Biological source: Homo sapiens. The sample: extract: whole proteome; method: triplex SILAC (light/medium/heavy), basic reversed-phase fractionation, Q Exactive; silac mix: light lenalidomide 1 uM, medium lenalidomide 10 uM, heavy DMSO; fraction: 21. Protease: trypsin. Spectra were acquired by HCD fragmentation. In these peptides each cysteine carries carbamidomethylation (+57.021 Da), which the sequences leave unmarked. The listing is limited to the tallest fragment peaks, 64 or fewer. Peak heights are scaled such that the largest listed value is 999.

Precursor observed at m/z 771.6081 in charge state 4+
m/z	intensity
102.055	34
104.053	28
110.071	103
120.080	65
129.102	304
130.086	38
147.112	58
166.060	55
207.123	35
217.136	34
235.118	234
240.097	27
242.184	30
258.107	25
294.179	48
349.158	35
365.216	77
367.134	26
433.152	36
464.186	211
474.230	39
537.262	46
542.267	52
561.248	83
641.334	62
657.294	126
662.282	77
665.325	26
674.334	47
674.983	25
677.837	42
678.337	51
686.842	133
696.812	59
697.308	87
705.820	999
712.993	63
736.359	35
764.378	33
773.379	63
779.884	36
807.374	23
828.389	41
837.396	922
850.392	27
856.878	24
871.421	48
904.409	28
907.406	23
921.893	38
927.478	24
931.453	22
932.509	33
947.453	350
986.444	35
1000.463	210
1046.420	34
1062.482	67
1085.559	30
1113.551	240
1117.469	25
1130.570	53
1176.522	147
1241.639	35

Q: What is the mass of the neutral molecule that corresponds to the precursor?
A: First m/z − 1.00728, then × 4: 3082.403 Da.

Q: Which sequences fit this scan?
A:
1) RQQEVETELKMWDPHNDPNAQGDAFK - almost certain

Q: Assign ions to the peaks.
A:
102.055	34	immonium E
104.053	28	immonium M
110.071	103	immonium H
120.080	65	immonium F
129.102	304	y1-H2O
130.086	38	y1-NH3
147.112	58	y1
166.060	55	?
207.123	35	int. PH-CO
217.136	34	?
235.118	234	int. PH
240.097	27	int. QE-H2O
242.184	30	int. LK
258.107	25	int. QE
294.179	48	y2
349.158	35	int. PHN
365.216	77	y3
367.134	26	int. HND
433.152	36	int. MWD
464.186	211	int. DPHN
474.230	39	y9²⁺
537.262	46	y5
542.267	52	b4
561.248	83	int. KMWD
641.334	62	b5
657.294	126	y12²⁺
662.282	77	?
665.325	26	y6
674.334	47	?
674.983	25	?
677.837	42	b11-H2O²⁺
678.337	51	b11-NH3²⁺
686.842	133	b11²⁺
696.812	59	y13-H2O²⁺
697.308	87	y13-NH3²⁺
705.820	999	y13²⁺
712.993	63	b17³⁺
736.359	35	y7
764.378	33	?
773.379	63	?
779.884	36	b12²⁺
807.374	23	?
828.389	41	b13-H2O²⁺
837.396	922	b13²⁺
850.392	27	?
856.878	24	?
871.421	48	b7
904.409	28	?
907.406	23	?
921.893	38	y16²⁺
927.478	24	?
931.453	22	?
932.509	33	?
947.453	350	y9
986.444	35	?
1000.463	210	b8
1046.420	34	?
1062.482	67	y10
1085.559	30	a9
1113.551	240	b9
1117.469	25	?
1130.570	53	?
1176.522	147	y11
1241.639	35	b10

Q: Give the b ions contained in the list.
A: b4, b5, b7, b8, b9, b10, b11, b12, b13 and b17.

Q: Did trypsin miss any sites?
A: The missed-cleavage count is 2, with no cut after R1 and K10.